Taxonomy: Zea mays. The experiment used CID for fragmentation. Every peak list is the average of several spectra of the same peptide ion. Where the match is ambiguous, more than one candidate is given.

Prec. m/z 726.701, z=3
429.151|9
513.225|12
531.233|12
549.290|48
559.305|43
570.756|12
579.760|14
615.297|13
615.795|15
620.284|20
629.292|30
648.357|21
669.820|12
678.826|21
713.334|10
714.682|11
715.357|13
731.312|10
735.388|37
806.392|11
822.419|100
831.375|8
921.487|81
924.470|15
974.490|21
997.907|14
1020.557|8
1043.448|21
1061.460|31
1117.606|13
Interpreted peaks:
| m/z | ion |
|---|---|
| 549.290 | y5 |
| 648.357 | y6 |
| 735.388 | y7 |
| 822.419 | y8 |
| 921.487 | y9 |
| 1020.557 | y10 |
| 1117.606 | y11 |
| 559.305 | y11^2 |
| 974.490 | y19^2 |
| 1061.460 | b10 |
| 531.233 | b10^2 |
| 579.760 | b11^2 |
| 629.292 | b12^2 |
| 678.826 | b13^2 |
| 429.151 | b4-18 |
| 731.312 | b7-18 |
| 1043.448 | b10-18 |
| 570.756 | b11-18^2 |
| 620.284 | b12-18^2 |
| 669.820 | b13-18^2 |
| 713.334 | b14-18^2 |
| 806.392 | b16-18^2 |
Assignment: ETTDSSKPSQPVVSSVTVSSR
Confidence: 90%
Modifications: none; Formula: C89H152N26O37; Calculated monoisotopic mass: 2177.0812 Da; Matched intensity: 85%; Bond coverage: 8 of 20